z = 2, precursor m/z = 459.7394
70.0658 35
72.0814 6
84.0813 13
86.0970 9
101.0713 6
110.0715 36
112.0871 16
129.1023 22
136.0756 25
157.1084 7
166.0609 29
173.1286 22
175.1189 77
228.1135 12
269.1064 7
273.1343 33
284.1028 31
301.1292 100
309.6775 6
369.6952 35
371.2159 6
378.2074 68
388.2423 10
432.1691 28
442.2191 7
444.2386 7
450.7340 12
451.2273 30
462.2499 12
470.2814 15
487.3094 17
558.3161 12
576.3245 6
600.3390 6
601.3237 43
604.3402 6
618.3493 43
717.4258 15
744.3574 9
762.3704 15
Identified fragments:
m/z 72.08: immonium V
m/z 110.07: immonium H
m/z 112.09: immonium R-NH3
m/z 136.08: immonium Y
m/z 157.11: y1-H2O
m/z 175.12: y1
m/z 269.11: internal-HM
m/z 273.13: a2
m/z 301.13: b2
m/z 309.68: y5(2+)
m/z 369.70: y6-NH3(2+)
m/z 371.22: y3-NH3
m/z 378.21: y6(2+)
m/z 388.24: y3
m/z 432.17: b3
m/z 444.24: internal-MVGR
m/z 450.73: parent-H2O(2+)
m/z 451.23: parent-NH3(2+)
m/z 470.28: y4-NH3
m/z 487.31: y4
m/z 601.32: y5-NH3
m/z 618.35: y5
m/z 744.36: b6
Rank 1: YHMVGRR
ID confidence: confident
Elemental formula: C39H63N15O9S; Monoisotopic mass: 917.4654 Da; Intensity explained: 71%; Bonds covered: 5 of 6; Source protein: Transforming growth factor-beta-induced protein ig-h3 (TGFBI, Q15582); Species: Homo sapiens; Order not fixed by the main ion series: G5-R6

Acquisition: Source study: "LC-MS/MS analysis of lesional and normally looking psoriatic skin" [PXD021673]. The sample is from Homo sapiens. Recorded for this sample: material: healthy skin; clinical group: healthy volunteer. Proteolytic enzyme: trypsin. MS/MS on Q Exactive, fragmentation by HCD.